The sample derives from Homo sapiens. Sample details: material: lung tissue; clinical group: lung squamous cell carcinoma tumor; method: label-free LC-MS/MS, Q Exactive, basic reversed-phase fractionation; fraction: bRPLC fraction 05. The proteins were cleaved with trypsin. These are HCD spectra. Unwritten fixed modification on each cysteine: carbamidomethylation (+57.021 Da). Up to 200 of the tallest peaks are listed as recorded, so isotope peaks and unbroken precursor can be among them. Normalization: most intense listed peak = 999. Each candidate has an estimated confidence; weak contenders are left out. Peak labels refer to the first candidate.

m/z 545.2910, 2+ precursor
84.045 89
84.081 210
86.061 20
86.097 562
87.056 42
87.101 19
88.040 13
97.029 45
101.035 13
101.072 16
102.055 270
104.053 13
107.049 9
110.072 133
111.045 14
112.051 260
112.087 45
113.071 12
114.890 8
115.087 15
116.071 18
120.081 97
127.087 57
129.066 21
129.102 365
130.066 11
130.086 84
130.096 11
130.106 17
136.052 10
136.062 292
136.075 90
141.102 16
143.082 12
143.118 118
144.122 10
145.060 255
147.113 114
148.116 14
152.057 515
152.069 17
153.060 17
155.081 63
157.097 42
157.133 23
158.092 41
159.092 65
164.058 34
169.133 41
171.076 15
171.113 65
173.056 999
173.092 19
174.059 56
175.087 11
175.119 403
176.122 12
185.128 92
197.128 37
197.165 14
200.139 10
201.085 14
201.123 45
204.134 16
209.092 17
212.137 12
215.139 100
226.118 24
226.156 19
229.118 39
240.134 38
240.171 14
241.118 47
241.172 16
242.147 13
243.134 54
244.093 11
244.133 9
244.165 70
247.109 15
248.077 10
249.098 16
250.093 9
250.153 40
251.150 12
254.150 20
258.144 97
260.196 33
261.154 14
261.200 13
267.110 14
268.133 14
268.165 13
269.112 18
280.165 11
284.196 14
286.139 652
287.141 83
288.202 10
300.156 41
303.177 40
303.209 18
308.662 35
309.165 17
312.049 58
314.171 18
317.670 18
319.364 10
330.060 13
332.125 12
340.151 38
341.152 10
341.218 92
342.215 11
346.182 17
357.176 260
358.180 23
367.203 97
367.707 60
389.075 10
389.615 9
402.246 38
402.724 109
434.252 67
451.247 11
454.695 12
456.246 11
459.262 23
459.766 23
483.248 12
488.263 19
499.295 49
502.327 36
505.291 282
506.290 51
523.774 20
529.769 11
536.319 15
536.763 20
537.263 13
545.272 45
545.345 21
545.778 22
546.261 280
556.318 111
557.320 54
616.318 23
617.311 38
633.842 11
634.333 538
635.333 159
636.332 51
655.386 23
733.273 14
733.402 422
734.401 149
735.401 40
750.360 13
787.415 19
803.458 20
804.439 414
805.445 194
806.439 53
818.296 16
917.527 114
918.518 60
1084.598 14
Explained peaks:
m/z 173.056: b1
m/z 286.139: b2
m/z 86.097: Imm-L/I
m/z 634.333: y5
m/z 733.402: y6
m/z 804.439: y7
m/z 175.119: y1
m/z 505.291: y4
m/z 102.055: Imm-E
m/z 357.176: b3
m/z 145.060: a1
m/z 84.081: Imm-K-NH3
m/z 805.445: y7+i
m/z 635.333: y5+i
m/z 734.401: y6+i
m/z 143.118: int AV-CO
m/z 917.527: y8
m/z 402.724: y7²⁺
m/z 367.203: y6²⁺
m/z 258.144: a2
m/z 185.128: int LA
m/z 84.045: Imm-E-H2O
m/z 287.141: b2+i
m/z 434.252: y3
m/z 171.113: int AV
m/z 367.707: y6²⁺+i
m/z 174.059: b1+i
m/z 506.290: y4+i
m/z 636.332: y5+2i
m/z 201.123: int VE-CO
m/z 112.087: Imm-R-NH3
m/z 158.092: y1-NH3
m/z 300.156: int AVE
m/z 735.401: y6+2i
m/z 229.118: int VE
m/z 617.311: y5-NH3
m/z 308.662: y5-H2O²⁺
m/z 459.766: y8²⁺+i
m/z 459.262: y8²⁺
m/z 616.318: y5-H2O
m/z 157.133: int LA-CO
m/z 358.180: b3+i
m/z 488.263: y4-NH3
m/z 787.415: y7-NH3
m/z 173.092: int EA-CO
m/z 87.101: Imm-L/I+i
m/z 317.670: y5²⁺
m/z 309.165: y5-H2O²⁺+i
m/z 201.085: int EA
m/z 284.196: int LAV
m/z 104.053: Imm-M
m/z 332.125: int EAM
m/z 176.122: y1+i
m/z 456.246: b4
m/z 144.122: int AV-CO+i
Suggested sequence: [+43.0058]-ELAVEAMKR
Match probability: 0.99
Theoretical neutral mass: 1088.5648 Da; Precursor error: +2.4 ppm; Bond coverage: 7 of 8; Species: Homo sapiens; Precursor neutral mass: 1088.567 Da